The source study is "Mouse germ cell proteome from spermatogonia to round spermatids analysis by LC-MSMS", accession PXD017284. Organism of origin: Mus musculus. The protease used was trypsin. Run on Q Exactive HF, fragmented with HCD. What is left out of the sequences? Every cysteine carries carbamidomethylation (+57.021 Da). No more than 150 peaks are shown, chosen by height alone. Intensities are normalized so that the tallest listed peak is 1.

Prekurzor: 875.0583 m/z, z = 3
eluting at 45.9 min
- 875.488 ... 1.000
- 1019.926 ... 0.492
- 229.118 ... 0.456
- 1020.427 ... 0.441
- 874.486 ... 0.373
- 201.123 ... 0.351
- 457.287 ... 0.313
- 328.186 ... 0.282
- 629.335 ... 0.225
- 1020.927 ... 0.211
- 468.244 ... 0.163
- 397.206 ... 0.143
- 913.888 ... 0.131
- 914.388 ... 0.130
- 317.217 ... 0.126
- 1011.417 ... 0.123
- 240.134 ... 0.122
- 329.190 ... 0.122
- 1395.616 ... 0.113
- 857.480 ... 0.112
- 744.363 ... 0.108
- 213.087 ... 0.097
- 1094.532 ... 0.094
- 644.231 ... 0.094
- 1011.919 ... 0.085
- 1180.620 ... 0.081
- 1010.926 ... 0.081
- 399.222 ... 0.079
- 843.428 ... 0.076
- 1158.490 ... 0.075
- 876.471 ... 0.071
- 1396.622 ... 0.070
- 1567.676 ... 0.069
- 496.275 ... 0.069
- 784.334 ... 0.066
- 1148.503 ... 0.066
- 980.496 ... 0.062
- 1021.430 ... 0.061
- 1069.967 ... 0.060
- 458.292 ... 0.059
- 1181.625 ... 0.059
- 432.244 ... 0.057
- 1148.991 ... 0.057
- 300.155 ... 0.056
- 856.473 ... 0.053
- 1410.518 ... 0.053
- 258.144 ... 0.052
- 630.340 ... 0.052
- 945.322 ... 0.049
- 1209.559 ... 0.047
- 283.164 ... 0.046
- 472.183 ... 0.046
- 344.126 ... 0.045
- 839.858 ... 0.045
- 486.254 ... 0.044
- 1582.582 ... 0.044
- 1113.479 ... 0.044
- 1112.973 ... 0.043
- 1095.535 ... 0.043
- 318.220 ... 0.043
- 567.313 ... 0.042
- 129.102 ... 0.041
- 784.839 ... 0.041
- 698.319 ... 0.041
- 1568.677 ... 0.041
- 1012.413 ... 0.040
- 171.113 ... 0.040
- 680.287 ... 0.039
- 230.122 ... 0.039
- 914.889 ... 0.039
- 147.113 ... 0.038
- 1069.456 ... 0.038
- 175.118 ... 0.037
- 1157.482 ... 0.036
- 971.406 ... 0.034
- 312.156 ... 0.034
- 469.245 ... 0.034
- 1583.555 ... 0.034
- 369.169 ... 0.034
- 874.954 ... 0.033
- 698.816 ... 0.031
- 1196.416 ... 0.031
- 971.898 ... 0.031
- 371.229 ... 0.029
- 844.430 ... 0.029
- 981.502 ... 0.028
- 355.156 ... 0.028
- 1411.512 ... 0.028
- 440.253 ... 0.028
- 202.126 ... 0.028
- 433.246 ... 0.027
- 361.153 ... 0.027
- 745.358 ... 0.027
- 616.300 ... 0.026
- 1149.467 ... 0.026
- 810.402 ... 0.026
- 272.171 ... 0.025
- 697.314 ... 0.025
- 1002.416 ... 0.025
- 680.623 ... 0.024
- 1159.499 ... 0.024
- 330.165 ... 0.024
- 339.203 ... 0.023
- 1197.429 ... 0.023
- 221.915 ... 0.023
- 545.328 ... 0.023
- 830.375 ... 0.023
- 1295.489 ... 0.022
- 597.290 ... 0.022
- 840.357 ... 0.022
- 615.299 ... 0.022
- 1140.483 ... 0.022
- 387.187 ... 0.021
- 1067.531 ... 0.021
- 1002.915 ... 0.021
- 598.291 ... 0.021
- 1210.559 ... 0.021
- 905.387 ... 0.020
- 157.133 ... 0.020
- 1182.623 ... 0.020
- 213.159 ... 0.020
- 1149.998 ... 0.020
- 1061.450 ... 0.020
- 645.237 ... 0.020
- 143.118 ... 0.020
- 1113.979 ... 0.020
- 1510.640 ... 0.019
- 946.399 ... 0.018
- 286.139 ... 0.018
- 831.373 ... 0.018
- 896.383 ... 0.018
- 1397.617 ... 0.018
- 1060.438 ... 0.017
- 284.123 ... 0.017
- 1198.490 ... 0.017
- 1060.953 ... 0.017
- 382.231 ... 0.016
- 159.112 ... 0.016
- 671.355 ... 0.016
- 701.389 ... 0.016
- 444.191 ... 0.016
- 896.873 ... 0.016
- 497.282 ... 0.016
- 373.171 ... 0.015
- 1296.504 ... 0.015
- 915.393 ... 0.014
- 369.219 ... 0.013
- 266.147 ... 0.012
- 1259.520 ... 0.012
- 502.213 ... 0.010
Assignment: DLVASVPDMQGDGEDNHVDGDKGPR, 0.99
Chemical formula: C106H167N33O43S
Calculated monoisotopic mass: 2622.1616 Da
Backbone bonds with an ion: 19 of 24
Source protein: Dr1-associated corepressor (Drap1, Q9D6N5)
Residues: 85-109
Order not shown by the fragments: D1-L2, M9-Q10, G13-E14, G20-D21, K22-G23
Explained peaks:
175.118,y1+ +R
272.171,y2+ +P
457.287,y4+ +KG
629.335,y6+ +GD
744.363,y7+ +D
843.428,y8+ +V
980.496,y9+ +H
1094.532,y10+ +N
1209.559,y11+ +D
1395.616,y13+ +GE
698.319,y13++
1510.640,y14+ +D
1567.676,y15+ +G
784.334,y15++
913.888,y17++ +MQ
971.406,y18++ +D
1019.926,y19++ +P
1069.456,y20++ +V
1112.973,y21++ +S
1148.503,y22++ +A
229.118,b2+ +DL
328.186,b3+ +V
399.222,b4+ +A
486.254,b5+ +S
839.858,y16-NH3++
1010.926,y19-H2O++
1011.417,y19-NH3++
1060.953,y20-NH3++
468.244,b5-H2O+
567.313,b6-H2O+
201.123,a2+
371.229,a4+
143.118,internal VA-CO
171.113,internal VA
213.087,internal PD
213.159,internal LV
240.134,internal VAS-H2O
258.144,internal VAS
312.156,internal VPD
344.126,internal PDM
472.183,internal PDMQ
644.231,internal PDMQGD
202.126,a2+ 13C
230.122,b2+ 13C
329.190,b3+ 13C
458.292,y4+ 13C
469.245,b5-H2O+ 13C
630.340,y6+ 13C
645.237,internal PDMQGD 13C
698.816,y13++ 13C
784.839,y15++ 13C
840.357,y16-NH3++ 13C
844.430,y8+ 13C
914.388,y17++ 13C
914.889,y17++ 13C2
915.393,y17++ 13C3
981.502,y9+ 13C
1011.919,y19-NH3++ 13C
1012.413,y19-NH3++ 13C2
1020.427,y19++ 13C
1020.927,y19++ 13C2
1021.430,y19++ 13C3
1061.450,y20-NH3++ 13C
1069.967,y20++ 13C
1095.535,y10+ 13C
1113.479,y21++ 13C
1113.979,y21++ 13C2
1210.559,y11+ 13C
1396.622,y13+ 13C
1397.617,y13+ 13C2
1568.677,y15+ 13C